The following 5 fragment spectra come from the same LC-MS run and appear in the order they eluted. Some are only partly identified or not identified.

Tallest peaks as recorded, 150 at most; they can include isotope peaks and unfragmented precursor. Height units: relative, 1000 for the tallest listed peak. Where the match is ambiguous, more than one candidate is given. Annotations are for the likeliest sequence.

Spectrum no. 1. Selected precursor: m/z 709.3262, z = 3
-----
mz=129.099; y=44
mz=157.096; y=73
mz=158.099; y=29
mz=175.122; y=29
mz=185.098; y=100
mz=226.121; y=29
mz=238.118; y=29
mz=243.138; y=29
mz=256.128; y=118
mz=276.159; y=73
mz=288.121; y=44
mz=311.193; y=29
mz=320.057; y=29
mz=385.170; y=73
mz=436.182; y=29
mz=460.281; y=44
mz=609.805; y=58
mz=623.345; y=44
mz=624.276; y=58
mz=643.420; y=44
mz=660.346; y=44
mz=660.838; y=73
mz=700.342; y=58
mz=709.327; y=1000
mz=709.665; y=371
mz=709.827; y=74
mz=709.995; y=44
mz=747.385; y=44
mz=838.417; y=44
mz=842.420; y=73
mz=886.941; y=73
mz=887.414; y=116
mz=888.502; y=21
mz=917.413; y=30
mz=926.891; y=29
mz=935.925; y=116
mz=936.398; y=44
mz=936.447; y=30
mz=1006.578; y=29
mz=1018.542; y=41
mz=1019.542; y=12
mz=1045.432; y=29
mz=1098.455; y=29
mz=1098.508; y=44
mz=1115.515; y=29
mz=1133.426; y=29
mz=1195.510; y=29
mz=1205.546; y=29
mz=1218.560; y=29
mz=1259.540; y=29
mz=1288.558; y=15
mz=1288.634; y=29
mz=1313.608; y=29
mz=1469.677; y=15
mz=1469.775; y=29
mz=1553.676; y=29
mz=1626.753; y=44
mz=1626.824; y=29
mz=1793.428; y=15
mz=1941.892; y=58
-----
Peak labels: y2 +EK (276.16); y4 +AL (460.28); y7 +ASE (747.39); y12^2 (660.35); y16^2 (887.41); y17^2 +P (935.93); y18 +A (1941.89); b3 +SPA (256.13); y13-17 (1469.68); y16-98^2 (838.42); y17-98^2 (886.94); b3-18 (238.12); b18-17^2 (917.41); a2 (157.10); prec^3 (709.33); int. TAD (288.12); prec^3 M+1 (709.67); prec^3 M+2 (710.00)
Match: SPAPTADS[+79.9663]TERSVASEALEK (confidence 60%); or SPAPTADSTERS[+79.9663]VASEALEK (confidence 15%); or SPAPT[+79.9663]ADSTERSVASEALEK (confidence 5%); or SPAPTADST[+79.9663]ERSVASEALEK (confidence 5%)

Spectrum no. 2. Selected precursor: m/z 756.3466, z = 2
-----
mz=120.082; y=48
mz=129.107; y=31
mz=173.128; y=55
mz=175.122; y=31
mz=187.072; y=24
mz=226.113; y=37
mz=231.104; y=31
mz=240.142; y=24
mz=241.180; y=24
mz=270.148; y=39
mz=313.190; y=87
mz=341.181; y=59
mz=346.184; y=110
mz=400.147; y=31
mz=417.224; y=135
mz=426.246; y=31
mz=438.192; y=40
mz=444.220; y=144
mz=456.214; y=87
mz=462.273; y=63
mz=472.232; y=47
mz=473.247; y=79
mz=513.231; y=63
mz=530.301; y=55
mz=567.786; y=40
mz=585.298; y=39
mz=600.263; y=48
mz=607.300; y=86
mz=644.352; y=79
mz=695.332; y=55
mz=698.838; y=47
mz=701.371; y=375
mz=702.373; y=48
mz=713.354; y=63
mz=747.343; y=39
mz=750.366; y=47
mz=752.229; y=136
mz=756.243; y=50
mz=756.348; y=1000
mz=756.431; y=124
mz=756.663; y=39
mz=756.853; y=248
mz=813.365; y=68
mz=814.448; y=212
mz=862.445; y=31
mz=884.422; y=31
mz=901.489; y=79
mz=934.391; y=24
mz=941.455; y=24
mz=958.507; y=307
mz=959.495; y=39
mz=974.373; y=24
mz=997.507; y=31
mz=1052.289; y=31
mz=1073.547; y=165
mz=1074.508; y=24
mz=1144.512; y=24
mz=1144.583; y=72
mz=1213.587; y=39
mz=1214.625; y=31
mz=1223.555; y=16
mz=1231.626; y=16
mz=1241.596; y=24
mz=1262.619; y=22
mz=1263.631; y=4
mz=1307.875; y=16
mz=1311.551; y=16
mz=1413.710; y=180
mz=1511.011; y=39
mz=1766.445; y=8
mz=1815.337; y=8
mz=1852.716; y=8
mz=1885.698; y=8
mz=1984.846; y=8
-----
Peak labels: y1 +R (175.12); y3 +GN (346.18); y4 +A (417.22); y5 +L (530.30); y6 +N (644.35); y7 +G (701.37); y8 +L (814.45); y9 +S (901.49); y10 +G (958.51); y11 +D (1073.55); y12 +A (1144.58); y13 +S (1231.63); b13 (1223.56); y13-18 (1213.59); y13-18^2 (607.30); b3-98 (270.15); b4-98 (341.18); b5-98 (456.21); b6-98 (513.23); b7-98 (600.26); b8-98 (713.35); b10-98 (884.42); b11-98 (997.51); prec-18^2 (747.34); prec^2 (756.35); int. AD (187.07); y7 M+1 (702.37); prec^2 M+1 (756.85)
Match: S[+79.9663]LSADGSLGNLAGNR (confidence 60%); or SLS[+79.9663]ADGSLGNLAGNR (confidence 40%)

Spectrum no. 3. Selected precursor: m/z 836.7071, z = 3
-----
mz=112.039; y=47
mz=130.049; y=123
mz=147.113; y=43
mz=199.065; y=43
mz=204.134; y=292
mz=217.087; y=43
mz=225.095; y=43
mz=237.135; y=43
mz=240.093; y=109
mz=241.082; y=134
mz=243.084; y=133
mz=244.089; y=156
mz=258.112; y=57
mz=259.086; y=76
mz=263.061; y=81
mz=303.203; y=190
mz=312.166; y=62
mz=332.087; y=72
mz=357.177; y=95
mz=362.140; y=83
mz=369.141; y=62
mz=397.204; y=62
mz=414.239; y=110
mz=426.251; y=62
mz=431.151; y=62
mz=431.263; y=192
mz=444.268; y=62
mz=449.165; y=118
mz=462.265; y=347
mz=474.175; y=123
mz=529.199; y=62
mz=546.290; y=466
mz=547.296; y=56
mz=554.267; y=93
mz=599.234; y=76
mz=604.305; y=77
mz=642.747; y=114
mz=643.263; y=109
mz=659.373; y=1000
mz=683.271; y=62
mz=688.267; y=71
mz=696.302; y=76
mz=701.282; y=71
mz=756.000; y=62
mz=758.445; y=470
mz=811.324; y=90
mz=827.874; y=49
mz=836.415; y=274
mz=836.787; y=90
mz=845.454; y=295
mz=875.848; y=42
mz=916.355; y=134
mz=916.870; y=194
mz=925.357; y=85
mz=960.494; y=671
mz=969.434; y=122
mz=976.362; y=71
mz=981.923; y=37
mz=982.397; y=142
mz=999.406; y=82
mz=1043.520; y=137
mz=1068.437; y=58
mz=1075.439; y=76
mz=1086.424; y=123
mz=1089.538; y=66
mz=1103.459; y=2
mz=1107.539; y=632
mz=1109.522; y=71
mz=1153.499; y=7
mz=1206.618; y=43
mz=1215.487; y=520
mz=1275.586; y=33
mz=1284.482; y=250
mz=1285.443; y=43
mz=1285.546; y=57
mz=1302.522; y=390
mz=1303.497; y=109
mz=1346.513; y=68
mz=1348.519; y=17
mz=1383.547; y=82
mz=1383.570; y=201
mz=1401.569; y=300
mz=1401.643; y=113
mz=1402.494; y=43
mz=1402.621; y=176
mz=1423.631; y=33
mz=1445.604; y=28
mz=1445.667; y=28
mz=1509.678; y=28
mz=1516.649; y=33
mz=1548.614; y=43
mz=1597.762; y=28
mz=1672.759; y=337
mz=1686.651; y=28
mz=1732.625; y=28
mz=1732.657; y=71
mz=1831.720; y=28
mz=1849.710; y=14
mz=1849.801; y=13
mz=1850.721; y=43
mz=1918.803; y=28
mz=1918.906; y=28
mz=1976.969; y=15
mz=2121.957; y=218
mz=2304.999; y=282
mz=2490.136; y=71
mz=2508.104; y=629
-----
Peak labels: y1 +K (147.11); y2 +G (204.13); y3 +V (303.20); y4 +Q (431.26); y5 +D (546.29); y6 +I (659.37); y7 +V (758.45); y9 +DS (960.49); y10 +M[+15.9949] (1107.54); y10^2 (554.27); y11 +V (1206.62); y20 (2121.96); b1 +[+42.0106]-S (130.05); b4 +EQS (474.18); b6 +DV (688.27); b9 +SHS (999.41); b10 +S (1086.42); b11 +E (1215.49); b12 +S (1302.52); b13 +V (1401.57); b13^2 (701.28); b14 +M[+15.9949] (1548.61); b16^2 +DS (875.85); b17 +V (1849.71); b17^2 (925.36); b18^2 +I (981.92); b20^2 +DQ (1103.46); b21 +V (2305.00); y4-17 (414.24); y10-18 (1089.54); b2-18 (241.08); b3-18 (369.14); b10-18 (1068.44); b11-18^2 (599.23); b12-18 (1284.48); b12-18^2 (642.75); b13-18 (1383.57); b16-18 (1732.66); b17-18 (1831.72); b17-18^2 (916.36); b17-17^2 (916.87); prec (2508.10); int. IDQ (357.18); int. VM[+15.9949]D (362.14); y5 M+1 (547.30)
Match: [+42.0106]-SEQSDVSHSSESVM[+15.9949]DSVIDQVGK (confidence 99%)

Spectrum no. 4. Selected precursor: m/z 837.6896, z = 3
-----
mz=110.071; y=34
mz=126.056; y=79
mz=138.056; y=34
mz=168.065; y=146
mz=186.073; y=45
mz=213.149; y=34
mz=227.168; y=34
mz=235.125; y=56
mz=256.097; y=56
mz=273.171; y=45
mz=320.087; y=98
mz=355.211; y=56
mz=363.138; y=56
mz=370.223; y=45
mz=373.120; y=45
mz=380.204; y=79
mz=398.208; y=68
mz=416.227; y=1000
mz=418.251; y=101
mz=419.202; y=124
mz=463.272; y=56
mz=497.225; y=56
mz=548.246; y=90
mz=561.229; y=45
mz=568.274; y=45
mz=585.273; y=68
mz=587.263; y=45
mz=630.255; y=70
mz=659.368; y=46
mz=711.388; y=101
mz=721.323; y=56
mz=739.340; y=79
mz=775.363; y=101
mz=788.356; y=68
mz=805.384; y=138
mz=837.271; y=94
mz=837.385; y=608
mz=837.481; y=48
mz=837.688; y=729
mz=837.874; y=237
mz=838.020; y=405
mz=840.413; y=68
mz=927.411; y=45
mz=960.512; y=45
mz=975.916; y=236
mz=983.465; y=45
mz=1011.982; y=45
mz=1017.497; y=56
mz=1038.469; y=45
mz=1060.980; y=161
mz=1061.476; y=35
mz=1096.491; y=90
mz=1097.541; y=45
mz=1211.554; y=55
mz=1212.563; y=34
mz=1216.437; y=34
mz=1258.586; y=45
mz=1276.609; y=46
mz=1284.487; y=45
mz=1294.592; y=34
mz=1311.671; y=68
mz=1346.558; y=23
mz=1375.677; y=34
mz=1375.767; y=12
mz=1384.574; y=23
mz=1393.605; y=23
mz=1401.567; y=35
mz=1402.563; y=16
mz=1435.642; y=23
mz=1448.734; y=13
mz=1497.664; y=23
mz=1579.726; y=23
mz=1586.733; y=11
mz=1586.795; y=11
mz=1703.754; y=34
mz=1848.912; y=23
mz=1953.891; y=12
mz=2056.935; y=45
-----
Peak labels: y3 +PM[+15.9949]R (419.20); y4 +E (548.25); y6 +NL (775.36); y8 +LE (1017.50); y12 (1375.68); y14^2 +PH (805.38); y17^2 +SSS[+79.9663] (975.92); y19^2 +GL (1060.98); y20^2 +A (1096.49); b3 +GDM[+15.9949] (320.09); b6 +AGL (561.23); y7-64 (840.41); y11-18 (1258.59); y18-98^2 (983.47); y19-98^2 (1011.98); b4-18 (373.12); b7-18 (630.26); prec^3 (837.69); imm(H) (110.07); prec^3 M+1 (838.02); y19^2 M+1 (1061.48)
Match: GDM[+15.9949]AGLSSS[+79.9663]PHVDGSLENLEPM[+15.9949]R (confidence 45%); or GDM[+15.9949]AGLS[+79.9663]SSPHVDGSLENLEPM[+15.9949]R (confidence 30%); or GDM[+15.9949]AGLSS[+79.9663]SPHVDGSLENLEPM[+15.9949]R (confidence 10%); or GDM[+15.9949]AGLSSSPHVDGS[+79.9663]LENLEPM[+15.9949]R (confidence 5%)

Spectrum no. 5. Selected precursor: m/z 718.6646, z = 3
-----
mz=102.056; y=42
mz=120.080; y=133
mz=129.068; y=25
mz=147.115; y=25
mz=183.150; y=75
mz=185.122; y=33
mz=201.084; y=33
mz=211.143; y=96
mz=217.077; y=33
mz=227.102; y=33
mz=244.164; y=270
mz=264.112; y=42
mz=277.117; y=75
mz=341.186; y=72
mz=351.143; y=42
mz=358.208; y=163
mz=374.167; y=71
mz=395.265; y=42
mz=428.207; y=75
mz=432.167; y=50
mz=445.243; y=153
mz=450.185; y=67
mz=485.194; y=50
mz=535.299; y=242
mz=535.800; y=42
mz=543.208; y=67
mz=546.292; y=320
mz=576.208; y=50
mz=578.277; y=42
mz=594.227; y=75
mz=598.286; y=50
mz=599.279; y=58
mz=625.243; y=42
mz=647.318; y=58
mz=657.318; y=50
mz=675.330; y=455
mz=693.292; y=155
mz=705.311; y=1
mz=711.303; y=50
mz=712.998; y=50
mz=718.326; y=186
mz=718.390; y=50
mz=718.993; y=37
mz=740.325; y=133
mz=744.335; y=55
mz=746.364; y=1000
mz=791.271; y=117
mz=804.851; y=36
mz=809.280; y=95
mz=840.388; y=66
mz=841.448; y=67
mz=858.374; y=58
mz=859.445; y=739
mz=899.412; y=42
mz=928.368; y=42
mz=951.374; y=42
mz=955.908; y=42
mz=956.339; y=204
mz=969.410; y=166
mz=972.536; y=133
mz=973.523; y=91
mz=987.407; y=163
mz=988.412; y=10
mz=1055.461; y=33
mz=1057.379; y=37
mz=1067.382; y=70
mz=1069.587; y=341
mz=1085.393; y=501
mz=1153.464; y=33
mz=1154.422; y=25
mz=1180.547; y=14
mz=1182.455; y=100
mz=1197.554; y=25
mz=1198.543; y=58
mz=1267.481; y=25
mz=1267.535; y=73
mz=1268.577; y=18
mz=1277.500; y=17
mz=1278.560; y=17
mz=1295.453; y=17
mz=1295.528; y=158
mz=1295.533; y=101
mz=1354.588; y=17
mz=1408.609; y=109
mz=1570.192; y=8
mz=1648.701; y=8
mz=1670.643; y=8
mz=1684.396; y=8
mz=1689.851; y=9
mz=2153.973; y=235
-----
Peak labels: y1 +K (147.12); y2 +P (244.16); y3 +N (358.21); y4 +S (445.24); y5 +T (546.29); y6 +E (675.33); y7 +A (746.36); y8 +L (859.45); y9 +L (972.54); y10 +P (1069.59); y10^2 (535.30); b8 (809.28); b9 +F (956.34); b10 +E (1085.39); b10^2 (543.21); b11 +P (1182.46); b12 +L (1295.53); b13 +L (1408.61); b14^2 +A (740.33); b15^2 +E (804.85); b18^2 +TSN (955.91); y3-17 (341.19); y4-17 (428.21); y6-18 (657.32); y8-18 (841.45); b8-98 (711.30); b8-18 (791.27); b9-98 (858.37); b10-98 (987.41); b10-18 (1067.38); b12-98 (1197.55); b12-18 (1277.50); b12-98^2 (599.28); a12 (1267.54); prec-17^3 (713.00); prec (2153.97); int. PL-28 (183.15); int. PL (211.14); int. EP (227.10); int. FE (277.12); int. FEP (374.17); int. PLLA (395.27); imm(E) (102.06); imm(F) (120.08); y10^2 M+1 (535.80); b10-98 M+1 (988.41)
Match: S[+79.9663]SSSHGSVFEPLLAETSNPK (confidence 30%); or SSSSHGS[+79.9663]VFEPLLAETSNPK (confidence 15%); or SSS[+79.9663]SHGSVFEPLLAETSNPK (confidence 15%); or SSSS[+79.9663]HGSVFEPLLAETSNPK (confidence 15%)

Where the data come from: The study looks for phosphoproteins that act downstream of SnRK2 protein kinases in abscisic acid (ABA) signalling in the moss Physcomitrella patens. Phosphoproteomes of a SnRK2 quadruple knockout mutant were measured by label-free LC-MS/MS, presumably alongside wild type. Experimental condition: organism: Physcomitrella patens. The protein sample was treated with trypsin for digestion. The instrument used was TripleTOF 5600.